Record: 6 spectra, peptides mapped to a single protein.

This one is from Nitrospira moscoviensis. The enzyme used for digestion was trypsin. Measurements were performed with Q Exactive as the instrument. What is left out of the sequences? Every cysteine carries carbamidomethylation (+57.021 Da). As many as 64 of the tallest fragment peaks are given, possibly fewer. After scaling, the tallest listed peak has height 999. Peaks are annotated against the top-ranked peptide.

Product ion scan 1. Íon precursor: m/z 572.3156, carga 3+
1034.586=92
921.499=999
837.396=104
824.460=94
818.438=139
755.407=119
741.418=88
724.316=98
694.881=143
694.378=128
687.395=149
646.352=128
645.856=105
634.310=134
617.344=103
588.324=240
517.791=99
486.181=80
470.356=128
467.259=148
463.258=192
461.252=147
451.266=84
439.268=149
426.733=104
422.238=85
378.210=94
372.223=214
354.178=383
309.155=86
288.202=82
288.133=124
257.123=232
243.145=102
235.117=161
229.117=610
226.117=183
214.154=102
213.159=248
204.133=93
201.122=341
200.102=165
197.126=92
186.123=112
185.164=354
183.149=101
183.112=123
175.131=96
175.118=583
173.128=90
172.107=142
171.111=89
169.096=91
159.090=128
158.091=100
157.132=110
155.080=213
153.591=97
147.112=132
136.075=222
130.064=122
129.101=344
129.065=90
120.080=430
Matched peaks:
ion	m/z
y1	175.118
y2	288.202
y3	451.266
y4	588.324
y5	687.395
y6	824.460
y7	921.499
y7 2+	461.252
y8	1034.586
y8 2+	517.791
y10 2+	617.344
y11 2+	645.856
y12 2+	694.378
y12 3+	463.258
b2	229.117
y1-NH3	158.091
a2	201.122
int. PGA	226.117
int. GAQ	257.123
int. PGAQ	354.178
int. PGAQL	467.259
int. PHVHY	634.310
Imm-Y	136.075
y11 2+ isotope	646.352
y12 2+ isotope	694.881
Top hit: LDVPGAQLPHVHYLR (prob. 0.99)

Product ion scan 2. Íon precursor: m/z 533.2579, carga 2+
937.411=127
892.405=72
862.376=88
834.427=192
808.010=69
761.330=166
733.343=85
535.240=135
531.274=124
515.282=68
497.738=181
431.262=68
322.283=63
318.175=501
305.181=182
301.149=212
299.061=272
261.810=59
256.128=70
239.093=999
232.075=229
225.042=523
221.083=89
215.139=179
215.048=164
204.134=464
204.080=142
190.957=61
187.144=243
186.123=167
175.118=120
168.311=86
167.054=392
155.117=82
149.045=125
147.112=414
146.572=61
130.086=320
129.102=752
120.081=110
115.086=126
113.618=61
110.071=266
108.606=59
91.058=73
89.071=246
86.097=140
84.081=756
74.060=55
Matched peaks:
ion	m/z
y1	147.112
y2	204.134
y3	305.181
y5	531.274
y7	834.427
y8 2+	497.738
b2	232.075
b4	535.240
b6	761.330
b7	862.376
y1-H2O	129.102
y1-NH3	130.086
y2-H2O	186.123
a2	204.080
a6	733.343
Imm-T	74.060
Imm-K-NH3	84.081
Imm-F	120.081
Top hit: ACFRPETGK (prob. 0.99)

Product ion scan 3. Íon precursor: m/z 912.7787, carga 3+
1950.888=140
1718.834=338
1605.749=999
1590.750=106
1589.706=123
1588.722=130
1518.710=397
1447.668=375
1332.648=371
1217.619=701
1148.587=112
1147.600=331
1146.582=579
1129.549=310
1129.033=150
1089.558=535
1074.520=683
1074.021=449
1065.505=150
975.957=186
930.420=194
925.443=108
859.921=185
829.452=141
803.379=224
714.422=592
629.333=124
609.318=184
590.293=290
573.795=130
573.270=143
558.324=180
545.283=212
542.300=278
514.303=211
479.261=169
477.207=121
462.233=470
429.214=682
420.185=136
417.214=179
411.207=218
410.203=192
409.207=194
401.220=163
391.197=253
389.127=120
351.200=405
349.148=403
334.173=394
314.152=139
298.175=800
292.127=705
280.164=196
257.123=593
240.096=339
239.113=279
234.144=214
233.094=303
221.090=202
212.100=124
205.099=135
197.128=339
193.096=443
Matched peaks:
ion	m/z
y2	234.144
y5	558.324
y6	714.422
y7	829.452
y9	1089.558
y9 2+	545.283
y10	1146.582
y10 2+	573.795
y11	1217.619
y11 2+	609.318
y12	1332.648
y13	1447.668
y14	1518.710
y15	1605.749
y15 2+	803.379
y16	1718.834
y16 2+	859.921
y17 2+	925.443
y18	1950.888
y18 2+	975.957
y20 2+	1074.021
b3	334.173
b4	462.233
b5	590.293
b15	1590.750
y10-NH3	1129.549
y15-NH3	1588.722
y20-NH3 2+	1065.505
y21-H2O 2+	1129.033
b5-NH3	573.270
int. GY-CO	193.096
int. PV	197.128
int. TM-CO	205.099
int. PN	212.100
int. GY	221.090
int. TM	233.094
int. QQ	257.123
int. PVT-H2O	280.164
int. YQ	292.127
int. PVT	298.175
int. GYQ	349.148
int. SADD	389.127
int. YQQ	420.185
int. PVTM	429.214
int. GYQQ	477.207
int. PVTMI	542.300
int. PVTMIS	629.333
y20 2+ isotope	1074.520
Top hit: LGYQQPVTMISADDAGPYDRPNISK (prob. 0.99)

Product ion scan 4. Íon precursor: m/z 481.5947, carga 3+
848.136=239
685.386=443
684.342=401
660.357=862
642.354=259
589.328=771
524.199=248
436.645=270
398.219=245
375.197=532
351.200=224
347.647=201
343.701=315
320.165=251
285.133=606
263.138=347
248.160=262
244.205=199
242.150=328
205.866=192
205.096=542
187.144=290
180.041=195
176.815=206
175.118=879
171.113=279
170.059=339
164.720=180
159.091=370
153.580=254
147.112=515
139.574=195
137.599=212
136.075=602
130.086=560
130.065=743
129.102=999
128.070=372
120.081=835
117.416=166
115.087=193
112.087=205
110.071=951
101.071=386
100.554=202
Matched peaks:
ion	m/z
y1	175.118
y3	375.197
y5	589.328
y6	660.357
b2	285.133
b3	398.219
b6	684.342
y6-H2O	642.354
Imm-Q	101.071
Imm-H	110.071
Imm-R-NH3	112.087
Imm-F	120.081
Top hit: FHLGQTVATIAER (prob. 0.99)

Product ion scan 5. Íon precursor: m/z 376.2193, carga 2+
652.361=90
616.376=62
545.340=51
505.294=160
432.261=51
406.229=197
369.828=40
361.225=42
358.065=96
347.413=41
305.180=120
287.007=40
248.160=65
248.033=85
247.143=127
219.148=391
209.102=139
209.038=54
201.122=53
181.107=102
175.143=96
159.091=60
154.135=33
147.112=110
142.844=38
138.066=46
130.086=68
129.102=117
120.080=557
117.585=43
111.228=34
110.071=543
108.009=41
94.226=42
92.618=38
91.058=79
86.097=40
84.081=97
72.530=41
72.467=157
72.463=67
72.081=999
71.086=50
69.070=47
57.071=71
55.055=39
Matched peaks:
ion	m/z
y1	147.112
y2	248.160
y3	305.180
y4	406.229
y5	505.294
y6	652.361
b2	247.143
y1-H2O	129.102
y1-NH3	130.086
a2	219.148
int. VT	201.122
Imm-V	72.081
Imm-K-NH3	84.081
Imm-F	120.080
Top hit: VFVTGTK (prob. 0.99)

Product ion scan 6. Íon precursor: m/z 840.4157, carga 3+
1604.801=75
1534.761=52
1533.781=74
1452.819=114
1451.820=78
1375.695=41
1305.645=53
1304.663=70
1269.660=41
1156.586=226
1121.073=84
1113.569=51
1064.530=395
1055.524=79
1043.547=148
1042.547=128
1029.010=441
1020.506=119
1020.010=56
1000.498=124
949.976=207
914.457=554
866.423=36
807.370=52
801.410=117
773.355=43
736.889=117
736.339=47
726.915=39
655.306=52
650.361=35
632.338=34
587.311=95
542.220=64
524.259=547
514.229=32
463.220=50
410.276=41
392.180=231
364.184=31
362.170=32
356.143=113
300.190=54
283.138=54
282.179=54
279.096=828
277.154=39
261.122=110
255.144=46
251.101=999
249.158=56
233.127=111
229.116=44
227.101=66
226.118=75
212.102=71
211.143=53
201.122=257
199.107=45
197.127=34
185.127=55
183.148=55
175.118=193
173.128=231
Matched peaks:
ion	m/z
y1	175.118
y3	524.259
y5	736.339
y6	807.370
y9 2+	587.311
y11 2+	736.889
y12 2+	801.410
y14 2+	914.457
y15 2+	949.976
y16 2+	1000.498
y17 2+	1029.010
y18 2+	1064.530
y19 2+	1121.073
b2	279.096
b3	392.180
b4	463.220
y9-NH3	1156.586
y10-NH3	1269.660
y17-H2O 2+	1020.010
y17-NH3 2+	1020.506
y18-H2O 2+	1055.524
a2	251.101
a3	364.184
int. IP-CO	183.148
int. LA	185.127
int. PE-CO	199.107
int. IP	211.143
int. PE	227.101
int. YL-CO	249.158
int. YL	277.154
int. PEE	356.143
int. PEEW	542.220
int. PLRAPD	650.361
int. PEEWI	655.306
Top hit: DYLAGTAPEEWIPLRAPDWYR (prob. 0.99)

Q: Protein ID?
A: Ferredoxin--NAD(+) reductase (NITMOv2_1384, A0A0K2GA10).

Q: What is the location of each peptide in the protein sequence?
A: ACFRPETGK (79-87), VFVTGTK (109-115), LGYQQPVTMISADDAGPYDRPNISK (150-174), DYLAGTAPEEWIPLRAPDWYR (175-195), LDVPGAQLPHVHYLR (241-255), FHLGQTVATIAER (329-341).

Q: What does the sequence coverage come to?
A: Coverage = 90/519 residues = 17%.